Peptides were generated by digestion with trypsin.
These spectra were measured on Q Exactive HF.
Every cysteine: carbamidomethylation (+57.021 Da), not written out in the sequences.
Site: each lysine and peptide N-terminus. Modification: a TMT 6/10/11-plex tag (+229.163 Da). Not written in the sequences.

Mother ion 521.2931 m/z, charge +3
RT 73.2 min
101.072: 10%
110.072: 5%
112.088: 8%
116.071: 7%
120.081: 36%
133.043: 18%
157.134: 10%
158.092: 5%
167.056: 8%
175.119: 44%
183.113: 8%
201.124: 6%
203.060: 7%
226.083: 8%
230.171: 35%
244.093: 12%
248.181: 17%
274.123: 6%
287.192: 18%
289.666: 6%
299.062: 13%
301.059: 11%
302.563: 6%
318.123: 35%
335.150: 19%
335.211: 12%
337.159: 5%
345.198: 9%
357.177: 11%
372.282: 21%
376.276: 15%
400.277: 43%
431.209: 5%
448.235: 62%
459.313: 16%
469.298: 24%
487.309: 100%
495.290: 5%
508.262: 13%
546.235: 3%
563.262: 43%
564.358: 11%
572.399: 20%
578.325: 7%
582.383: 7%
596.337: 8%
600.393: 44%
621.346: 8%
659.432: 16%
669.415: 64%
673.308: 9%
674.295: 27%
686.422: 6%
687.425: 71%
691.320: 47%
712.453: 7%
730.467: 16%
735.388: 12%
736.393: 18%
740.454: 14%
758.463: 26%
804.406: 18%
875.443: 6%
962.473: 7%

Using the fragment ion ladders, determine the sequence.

Taking the precursor at m/z 521.2931 with its charge of 3+, we get a neutral mass of 1560.857 Da.

y ions in order from the C-terminus, measured from water plus a proton (19.018):
y1 175.119: +156.101 = R
y2 335.150: +160.031 = C(+57.02)
y3 448.235: +113.085 = L/I
y4 563.262: +115.027 = D
y5 691.320: +128.058 = Q
y6 804.406: +113.086 = L/I
y7 875.443: +71.037 = A
y8 962.473: +87.030 = S
The whole peptide (MH+) lies 599.39 above the last y ion, matching residues not identified by this step

b series read N-terminus first; origin at a proton (1.007):
b1 287.192: +286.185 = G with the terminal +229.16
b2 400.277: +113.085 = L/I
b3 487.309: +87.032 = S
b4 600.393: +113.084 = L/I
b5 687.425: +87.032 = S
b6 758.463: +71.038 = A

Matched peptide: GLSLSALQDLCR. Calculated mass: 1560.850 Da. These steps cannot tell L from I.

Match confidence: very strong, 99%
Fragment assignments:
101.072  Q immonium
112.088  R-NH3 immonium
133.043  C(cam) immonium
158.092  y1-NH3
175.119  y1
183.113  int LS-H2O
201.124  int LS
230.171  cleaved tag
244.093  int QD
274.123  int LC
287.192  b1
318.123  y2-NH3
335.150  y2
337.159  y5-H2O++
357.177  int LQD
372.282  a2
400.277  b2
431.209  y3-NH3
448.235  y3
459.313  a3
469.298  b3-H2O
487.309  b3
546.235  y4-NH3
563.262  y4
572.399  a4
582.383  b4-H2O
600.393  b4
659.432  a5
669.415  b5-H2O
673.308  y5-H2O
674.295  y5-NH3
687.425  b5
691.320  y5
730.467  a6
740.454  b6-H2O
758.463  b6
804.406  y6
875.443  y7
962.473  y8